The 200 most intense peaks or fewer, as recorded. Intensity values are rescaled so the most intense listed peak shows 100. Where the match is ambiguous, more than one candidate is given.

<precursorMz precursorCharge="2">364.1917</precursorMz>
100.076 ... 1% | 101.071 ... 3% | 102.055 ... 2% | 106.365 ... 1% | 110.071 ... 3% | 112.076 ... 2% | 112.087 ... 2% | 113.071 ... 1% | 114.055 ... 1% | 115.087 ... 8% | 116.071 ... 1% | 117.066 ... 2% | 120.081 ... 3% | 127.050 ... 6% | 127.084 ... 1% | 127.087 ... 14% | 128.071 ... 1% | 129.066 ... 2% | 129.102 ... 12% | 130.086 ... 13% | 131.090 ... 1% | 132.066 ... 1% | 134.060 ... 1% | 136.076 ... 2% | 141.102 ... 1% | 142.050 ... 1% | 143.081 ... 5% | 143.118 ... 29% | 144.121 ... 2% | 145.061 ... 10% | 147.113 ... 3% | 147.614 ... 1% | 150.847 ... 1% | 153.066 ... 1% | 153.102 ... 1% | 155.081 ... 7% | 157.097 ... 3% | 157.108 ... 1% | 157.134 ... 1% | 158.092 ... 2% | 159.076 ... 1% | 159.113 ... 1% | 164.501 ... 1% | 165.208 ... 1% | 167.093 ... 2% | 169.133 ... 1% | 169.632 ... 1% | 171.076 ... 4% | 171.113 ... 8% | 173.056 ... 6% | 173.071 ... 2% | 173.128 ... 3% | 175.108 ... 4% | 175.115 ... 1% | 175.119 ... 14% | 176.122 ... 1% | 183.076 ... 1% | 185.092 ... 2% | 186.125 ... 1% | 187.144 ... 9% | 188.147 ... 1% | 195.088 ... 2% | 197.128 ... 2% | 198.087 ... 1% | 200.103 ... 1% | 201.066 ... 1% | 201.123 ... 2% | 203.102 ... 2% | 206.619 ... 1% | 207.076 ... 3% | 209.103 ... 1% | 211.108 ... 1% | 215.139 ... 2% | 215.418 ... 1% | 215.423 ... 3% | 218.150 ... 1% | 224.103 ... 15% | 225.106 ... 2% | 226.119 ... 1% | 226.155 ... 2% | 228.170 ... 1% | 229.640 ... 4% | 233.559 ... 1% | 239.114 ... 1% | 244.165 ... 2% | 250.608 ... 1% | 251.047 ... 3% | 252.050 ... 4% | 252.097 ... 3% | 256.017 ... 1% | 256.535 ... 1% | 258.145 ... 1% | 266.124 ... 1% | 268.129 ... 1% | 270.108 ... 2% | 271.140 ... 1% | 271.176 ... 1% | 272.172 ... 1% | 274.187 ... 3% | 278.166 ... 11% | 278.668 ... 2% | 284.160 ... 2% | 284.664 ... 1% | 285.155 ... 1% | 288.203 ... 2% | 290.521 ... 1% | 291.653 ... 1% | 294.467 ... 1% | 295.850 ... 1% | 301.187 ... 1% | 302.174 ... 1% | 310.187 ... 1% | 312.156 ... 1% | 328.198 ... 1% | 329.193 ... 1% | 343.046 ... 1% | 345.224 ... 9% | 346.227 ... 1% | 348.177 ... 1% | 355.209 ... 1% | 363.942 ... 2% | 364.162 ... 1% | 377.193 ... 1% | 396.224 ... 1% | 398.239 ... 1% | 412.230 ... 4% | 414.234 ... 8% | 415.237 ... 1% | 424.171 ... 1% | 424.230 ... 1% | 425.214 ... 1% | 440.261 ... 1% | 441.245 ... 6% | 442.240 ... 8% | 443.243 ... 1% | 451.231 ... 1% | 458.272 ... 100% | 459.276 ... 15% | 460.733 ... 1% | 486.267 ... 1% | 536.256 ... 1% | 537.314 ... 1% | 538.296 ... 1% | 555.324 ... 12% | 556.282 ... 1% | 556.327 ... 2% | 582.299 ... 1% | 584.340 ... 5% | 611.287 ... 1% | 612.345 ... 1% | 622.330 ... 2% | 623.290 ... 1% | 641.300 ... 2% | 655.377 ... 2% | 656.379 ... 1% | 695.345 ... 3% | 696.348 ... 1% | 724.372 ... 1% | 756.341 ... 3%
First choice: DGPP(+15.99)GLR, probability 90%
Mods: oxidation on P4
Calculated monoisotopic mass: 726.3661 Da
Bond coverage: 6 of 6
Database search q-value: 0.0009
Observed mass: 726.369 Da
Order not fixed by the main ion series: none
Peak labels:
* 458.272 = y4
* 143.118 = int. GL-CO
* 459.276 = y4 13C
* 175.119 = y1
* 127.087 = int. GP-CO
* 555.324 = y5
* 278.166 = y5(2+)
* 145.061 = a2
* 345.224 = y3
* 171.113 = int. GL
* 155.081 = int. GP
* 173.056 = b2
* 441.245 = y4-NH3
* 143.081 = int. P(+15.99)G-CO
* 171.076 = int. P(+15.99)G
* 229.640 = y4(2+)
* 252.097 = b3-H2O
* 112.087 = imm(R-NH3)
* 270.108 = b3
* 278.668 = y5(2+) 13C
* 556.327 = y5 13C
* 284.160 = int. P(+15.99)GL
* 288.203 = y2
* 158.092 = y1-NH3
* 144.121 = int. GL-CO 13C
* 440.261 = y4-H2O
* 328.198 = y3-NH3
* 176.122 = y1 13C
* 612.345 = y6
* 157.108 = y1-H2O
* 268.129 = int. GPP(+15.99)
* 271.176 = y2-NH3
* 211.108 = int. PP(+15.99)
* 538.296 = y5-NH3
* 346.227 = y3 13C

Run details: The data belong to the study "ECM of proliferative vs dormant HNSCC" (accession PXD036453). The study covers Homo sapiens and Mus musculus. Experimental condition: strain: HEp3; material: tumor xenograft; health: head and neck squamous cell carcinoma; tumor state: proliferative; extract: decellularized ECM-enriched insoluble fraction. The proteins were cleaved with trypsin. Mass spectrometer used: LTQ Orbitrap Velos.